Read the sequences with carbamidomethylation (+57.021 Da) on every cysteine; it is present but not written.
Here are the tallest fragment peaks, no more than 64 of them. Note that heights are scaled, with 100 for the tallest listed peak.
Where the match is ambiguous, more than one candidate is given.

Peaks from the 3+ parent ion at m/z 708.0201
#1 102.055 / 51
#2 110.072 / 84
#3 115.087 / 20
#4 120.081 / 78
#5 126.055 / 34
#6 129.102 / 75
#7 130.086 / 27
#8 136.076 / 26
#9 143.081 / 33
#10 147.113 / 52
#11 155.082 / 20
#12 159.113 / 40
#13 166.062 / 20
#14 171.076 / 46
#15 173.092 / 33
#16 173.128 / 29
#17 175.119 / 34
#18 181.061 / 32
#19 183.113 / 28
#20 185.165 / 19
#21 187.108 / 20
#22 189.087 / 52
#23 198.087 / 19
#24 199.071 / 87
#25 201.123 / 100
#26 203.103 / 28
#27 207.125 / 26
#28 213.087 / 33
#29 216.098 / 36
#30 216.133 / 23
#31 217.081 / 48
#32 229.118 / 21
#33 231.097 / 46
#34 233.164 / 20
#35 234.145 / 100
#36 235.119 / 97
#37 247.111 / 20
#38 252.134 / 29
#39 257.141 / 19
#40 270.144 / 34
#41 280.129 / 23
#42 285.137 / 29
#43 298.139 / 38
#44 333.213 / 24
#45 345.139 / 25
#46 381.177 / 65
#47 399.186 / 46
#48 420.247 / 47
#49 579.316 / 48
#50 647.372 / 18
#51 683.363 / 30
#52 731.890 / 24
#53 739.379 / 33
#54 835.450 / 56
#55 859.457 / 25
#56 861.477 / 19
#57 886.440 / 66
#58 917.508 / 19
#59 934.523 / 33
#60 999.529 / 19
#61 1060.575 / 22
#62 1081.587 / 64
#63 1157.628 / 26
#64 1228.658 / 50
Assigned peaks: 147.113 (y1), 234.145 (y2), 333.213 (y3), 420.247 (y4), 647.372 (y6), 835.450 (y8), 934.523 (y9), 1081.587 (y10), 1228.658 (y11), 683.363 (y12++), 731.890 (y13++), 217.081 (b2), 129.102 (y1-H2O), 130.086 (y1-NH3), 216.133 (y2-H2O), 199.071 (b2-H2O), 298.139 (b3-H2O), 399.186 (b4-H2O), 102.055 (a1), 189.087 (a2), 159.113 (internal SV-CO), 173.128 (internal VT-CO), 183.113 (internal VT-H2O), 187.108 (internal SV), 198.087 (internal TN-H2O), 201.123 (internal VT), 203.103 (internal TE-CO), 207.125 (internal PH-CO), 213.087 (internal TE-H2O), 216.098 (internal TN), 231.097 (internal TE), 235.119 (internal PH), 257.141 (internal HF-CO), 285.137 (internal HF), 345.139 (internal TEN), 110.072 (immonium H), 120.081 (immonium F)
Top candidate: ESVTENPHFFVSTNLSVSK
Estimated probability: 0.99
Formula: C94H144N24O32
Explained intensity: 68%
Backbone bonds with an ion: 12 of 18
Taxon: Neurospora crassa
Observed mass: 2121.038 Da
Residues whose order the peaks leave open: E1-S2, V3-N6, S12-T13, N14-L15

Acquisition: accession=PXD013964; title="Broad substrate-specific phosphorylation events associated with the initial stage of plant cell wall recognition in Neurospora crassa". Sample organism: Neurospora crassa. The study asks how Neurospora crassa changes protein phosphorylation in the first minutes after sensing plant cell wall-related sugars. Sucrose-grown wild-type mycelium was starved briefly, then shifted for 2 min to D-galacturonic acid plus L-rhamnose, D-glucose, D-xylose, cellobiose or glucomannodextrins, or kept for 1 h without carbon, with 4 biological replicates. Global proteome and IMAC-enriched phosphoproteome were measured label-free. Experimental condition: strain: FGSC 2489; genotype: wild type; medium: Vogel's salts, pre-grown on 2% sucrose; treatment: glucomannodextrins; dose: 2 mM; time: 2 minute. The digestion used trypsin. Instrument: Q Exactive.